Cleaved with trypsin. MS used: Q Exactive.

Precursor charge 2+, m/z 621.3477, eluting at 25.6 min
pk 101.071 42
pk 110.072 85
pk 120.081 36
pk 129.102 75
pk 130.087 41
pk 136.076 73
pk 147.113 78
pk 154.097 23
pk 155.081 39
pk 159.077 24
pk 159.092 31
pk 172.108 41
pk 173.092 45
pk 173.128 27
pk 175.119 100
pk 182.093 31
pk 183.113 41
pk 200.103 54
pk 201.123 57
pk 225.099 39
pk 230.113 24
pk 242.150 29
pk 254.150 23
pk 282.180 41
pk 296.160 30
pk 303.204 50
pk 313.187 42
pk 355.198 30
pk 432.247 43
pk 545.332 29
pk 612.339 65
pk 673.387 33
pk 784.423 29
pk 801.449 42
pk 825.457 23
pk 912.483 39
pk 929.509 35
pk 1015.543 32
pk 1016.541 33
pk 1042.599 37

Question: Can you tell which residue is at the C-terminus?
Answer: Lysine, K.

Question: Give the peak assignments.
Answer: 147.113 (y1 +K) | 303.204 (y3 +GV) | 432.247 (y4 +E) | 545.332 (y5 +L) | 673.387 (y6 +Q) | 801.449 (y7 +Q) | 929.509 (y8 +Q) | 1042.599 (y9 +L) | 200.103 (b2 +QA) | 313.187 (b3 +L) | 129.102 (y1-18) | 130.087 (y1-17) | 784.423 (y7-17) | 912.483 (y8-17) | 182.093 (b2-18) | 296.160 (b3-17) | 101.071 (a1) | 172.108 (a2) | 612.339 (precursor-18^2) | 242.150 (internal-LQ)

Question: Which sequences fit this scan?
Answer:
#1 QALQQQLEGVK | 99%

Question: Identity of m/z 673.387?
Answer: Ion: y6. m/z: 673.387. Corresponds to the last 6 residues (QLEGVK), charge 1+.

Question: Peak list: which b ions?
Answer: b2 and b3.

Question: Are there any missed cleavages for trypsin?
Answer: None were missed.